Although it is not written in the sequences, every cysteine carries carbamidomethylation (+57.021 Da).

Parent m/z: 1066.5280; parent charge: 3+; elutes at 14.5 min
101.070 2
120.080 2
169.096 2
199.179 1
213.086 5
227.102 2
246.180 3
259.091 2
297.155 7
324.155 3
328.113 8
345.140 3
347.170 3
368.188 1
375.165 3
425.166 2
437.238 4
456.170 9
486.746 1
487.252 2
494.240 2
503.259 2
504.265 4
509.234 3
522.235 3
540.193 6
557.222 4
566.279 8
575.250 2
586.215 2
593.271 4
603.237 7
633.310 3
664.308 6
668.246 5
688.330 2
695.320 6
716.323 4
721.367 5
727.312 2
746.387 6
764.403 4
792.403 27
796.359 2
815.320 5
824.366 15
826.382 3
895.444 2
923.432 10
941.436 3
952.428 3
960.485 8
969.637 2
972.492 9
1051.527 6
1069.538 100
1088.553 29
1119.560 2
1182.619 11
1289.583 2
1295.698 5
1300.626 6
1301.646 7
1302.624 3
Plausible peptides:
  KPGGYFAAPAQPDPDDQFIIPPELEEEVK [99%]
Modifications: none
Elemental formula: C147H217N33O47
Error: +0.5 ppm
Share of listed intensity explained: 80%
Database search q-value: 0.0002
Neutral mass: 3196.562 Da
Order not fixed by the main ion series: K1-Y5, F6-A7, P9-A10, P12-D13, P14-F18, P22-E23, V28-K29
Explained peaks: [(246.180, "y(2)"), (504.265, "y(4)"), (633.310, "y(5)"), (746.387, "y(6)"), (972.492, "y(8)"), (486.746, "y(8)^2"), (1069.538, "y(9)"), (1182.619, "y(10)"), (1295.698, "y(11)"), (1119.560, "y(19)^2"), (503.259, "b(5)"), (721.367, "b(7)"), (792.403, "b(8)"), (960.485, "b(10)"), (1088.553, "b(11)"), (1300.626, "b(13)"), (1051.527, "y(9)-18"), (764.403, "a(8)"), (169.096, "int. AP"), (213.086, "int. PD"), (227.102, "int. PE"), (259.091, "int. EE"), (297.155, "int. PAQ"), (324.155, "int. PPE"), (328.113, "int. DPD"), (375.165, "int. PGGY"), (425.166, "int. PDPD"), (437.238, "int. IPPE"), (456.170, "int. PDDQ"), (509.234, "int. PAQPD"), (522.235, "int. PGGYF"), (540.193, "int. PDPDD"), (566.279, "int. PPELE"), (593.271, "int. PGGYFA"), (603.237, "int. PDDQF"), (668.246, "int. PDPDDQ"), (695.320, "int. PPELEE"), (716.323, "int. PDDQFI"), (727.312, "int. PELEEE"), (101.070, "immonium Q"), (120.080, "immonium F"), (487.252, "y(8)^2 M+1")]

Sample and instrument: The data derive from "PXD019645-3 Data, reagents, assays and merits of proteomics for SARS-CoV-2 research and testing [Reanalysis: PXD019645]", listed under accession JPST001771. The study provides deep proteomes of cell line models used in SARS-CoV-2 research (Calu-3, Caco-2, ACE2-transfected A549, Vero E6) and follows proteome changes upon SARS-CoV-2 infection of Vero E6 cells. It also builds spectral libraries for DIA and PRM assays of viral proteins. Digestion: trypsin. Acquired on Orbitrap Fusion Lumos.